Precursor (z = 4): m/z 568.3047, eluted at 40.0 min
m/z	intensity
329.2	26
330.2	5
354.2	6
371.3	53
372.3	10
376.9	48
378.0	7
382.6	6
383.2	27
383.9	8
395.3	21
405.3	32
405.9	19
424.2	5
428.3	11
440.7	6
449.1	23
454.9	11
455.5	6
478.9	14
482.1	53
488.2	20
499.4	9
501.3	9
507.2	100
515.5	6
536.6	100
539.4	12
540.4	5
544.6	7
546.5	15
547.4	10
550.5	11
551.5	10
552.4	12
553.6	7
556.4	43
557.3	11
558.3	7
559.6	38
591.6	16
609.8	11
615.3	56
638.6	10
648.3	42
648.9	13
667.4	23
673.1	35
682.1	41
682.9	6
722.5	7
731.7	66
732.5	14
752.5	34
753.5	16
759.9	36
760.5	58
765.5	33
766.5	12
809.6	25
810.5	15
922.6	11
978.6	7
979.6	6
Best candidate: [TMT6plex]-HGNRGEP[Oxidation]GPAGSVGPVGAVGPR
Confidence in the match: 70%
Lower-ranked matches: nothing close
Precursor neutral mass: 2269.190 Da
Annotated peaks: 329.2 -> y3; 405.3 -> y9^2+; 424.2 -> b2; 428.3 -> y4; 440.7 -> b6^2+; 499.4 -> y5; 507.2 -> b14^3+; 539.4 -> y6-17 or b15^3+; 556.4 -> y6; 557.3 -> y6 iso1; 591.6 -> b17^3+; 615.3 -> b18^3+; 638.6 -> b11^2+; 648.3 -> b19^3+; 667.4 -> b20^3+; 682.1 -> b12^2+; 722.5 -> b13-18^2+; 731.7 -> b13^2+; 752.5 -> y8; 753.5 -> y8 iso1; 759.9 -> b14^2+; 760.5 -> y17^2+; 809.6 -> y9; 810.5 -> y9 iso1; 978.6 -> y11-17

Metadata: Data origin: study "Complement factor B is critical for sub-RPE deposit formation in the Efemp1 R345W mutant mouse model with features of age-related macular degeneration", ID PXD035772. The biological source of the sample is Mus musculus. Digestion was done with trypsin. Instrument: Orbitrap Fusion Lumos, CID. Low-resolution MS/MS; allow 0.5 m/z on fragment masses.